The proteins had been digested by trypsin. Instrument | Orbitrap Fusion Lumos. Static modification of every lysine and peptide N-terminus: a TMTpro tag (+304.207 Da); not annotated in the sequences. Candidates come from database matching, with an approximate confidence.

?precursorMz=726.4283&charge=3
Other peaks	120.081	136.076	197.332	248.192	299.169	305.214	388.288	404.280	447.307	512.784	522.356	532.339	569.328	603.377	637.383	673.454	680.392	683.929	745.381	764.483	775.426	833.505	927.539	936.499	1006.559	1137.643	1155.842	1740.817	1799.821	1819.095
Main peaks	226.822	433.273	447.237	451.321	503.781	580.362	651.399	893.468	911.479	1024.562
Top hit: VFESGSILLYLAEK [99%]
Modifications: only the fixed ones; Chemical formula: C90[13C]14H167N17[15N]4O28; Precursor error: -0.5 ppm; Bonds covered: 10 of 13; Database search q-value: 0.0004; Precursor neutral mass: 2176.263 Da; Order taken from the database: F2-E3, S4-S6
What each peak is:
893.468  b6-H2O
451.321  y1
651.399  y3
580.362  y2
1024.562  b7
911.479  b6
680.392  b3
1137.643  b8
764.483  y4
305.214  intact tag
136.076  imm(Y)
1006.559  b7-H2O
120.081  imm(F)
927.539  y5
404.280  b1